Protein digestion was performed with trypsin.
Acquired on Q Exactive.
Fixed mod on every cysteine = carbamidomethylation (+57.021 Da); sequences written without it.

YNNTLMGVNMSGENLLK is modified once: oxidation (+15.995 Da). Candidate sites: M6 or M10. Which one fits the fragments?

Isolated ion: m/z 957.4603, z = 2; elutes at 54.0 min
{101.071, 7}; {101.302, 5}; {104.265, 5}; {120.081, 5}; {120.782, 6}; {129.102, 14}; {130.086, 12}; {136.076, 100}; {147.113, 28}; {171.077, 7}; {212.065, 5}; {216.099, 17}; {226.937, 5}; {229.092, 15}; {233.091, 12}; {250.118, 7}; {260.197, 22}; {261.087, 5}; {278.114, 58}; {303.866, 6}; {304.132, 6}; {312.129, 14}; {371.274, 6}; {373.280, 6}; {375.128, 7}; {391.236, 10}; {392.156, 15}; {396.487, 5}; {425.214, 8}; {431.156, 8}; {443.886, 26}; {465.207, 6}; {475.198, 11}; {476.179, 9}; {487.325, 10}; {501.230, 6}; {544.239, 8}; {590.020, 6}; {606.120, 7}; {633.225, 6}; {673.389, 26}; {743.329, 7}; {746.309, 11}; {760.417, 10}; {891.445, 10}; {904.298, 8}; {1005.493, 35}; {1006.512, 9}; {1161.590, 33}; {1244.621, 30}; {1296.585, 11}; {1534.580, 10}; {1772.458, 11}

The modification is located at M6, i.e. YNNTLM[Oxidation]GVNMSGENLLK. A modification at M6 accounts for y8 at 891.445, y9 at 1005.493 and y11 at 1161.590, whereas one at M10 does not.

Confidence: 99%
Peaks accounted for:
ion	m/z
y1	147.113
y2	260.197
y3	373.280
y4	487.325
y6	673.389
y7	760.417
y8	891.445
y9	1005.493
y11	1161.590
b2	278.114
b3	392.156
y1-H2O	129.102
y1-NH3	130.086
y12-CH4SO	1244.621
b2-NH3	261.087
b3-NH3	375.128
b4-H2O	475.198
b4-NH3	476.179
a2	250.118
internal NT	216.099
internal NN	229.092
internal M[Oxidation]GV	304.132
immonium Y	136.076